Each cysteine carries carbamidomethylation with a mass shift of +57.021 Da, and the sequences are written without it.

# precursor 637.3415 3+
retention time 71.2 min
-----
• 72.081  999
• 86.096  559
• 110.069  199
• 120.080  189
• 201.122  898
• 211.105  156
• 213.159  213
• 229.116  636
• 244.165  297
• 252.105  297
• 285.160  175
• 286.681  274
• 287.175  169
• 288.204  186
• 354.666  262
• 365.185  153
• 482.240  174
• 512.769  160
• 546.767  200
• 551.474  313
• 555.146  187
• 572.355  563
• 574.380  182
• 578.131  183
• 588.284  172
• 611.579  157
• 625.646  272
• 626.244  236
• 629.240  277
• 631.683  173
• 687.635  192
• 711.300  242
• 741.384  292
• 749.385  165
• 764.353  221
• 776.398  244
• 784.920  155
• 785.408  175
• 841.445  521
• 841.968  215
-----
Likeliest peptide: EVLAGGHLGFEEVQGVLR - 0.90
Modifications: none; Elemental formula: C85H136N24O26; Monoisotopic mass: 1909.0058 Da; Neutral mass: 1909.003 Da; Order not fixed by the main ion series: E1-V2, G5-V13, Q14-V16, L17-R18
Annotation: immonium V 72.081, immonium L/I 86.096, immonium H 110.069, immonium F 120.080, a2 201.122, b2-H2O 211.105, int(VL) 213.159, b2 229.116, y5++ 286.681, y2 288.204, b11-H2O++ 546.767, y5 572.355, y14++ 749.385, y15-NH3++ 776.398, y15++ 784.920, y16++ 841.445

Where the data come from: Species sampled: Morus alba. Lyophilized cells washed, phenol protein extraction, methanol/ammonium acetate precipitation, trypsin digestion, C18 cleanup; Agilent 1290 UHPLC with AdvanceBio Peptide mapping column, 3-40% ACN gradient, 6550 iFunnel Q-TOF, Auto MS/MS top 20, label-free. Recorded for this sample: material: suspension culture cells; extract: total protein, phenol extraction, tryptic digest; treatment: control (unelicited); time: 24 h. Protease for the digest: trypsin. Instrument = 6550 iFunnel Q-TOF LC/MS; fragmentation = CID.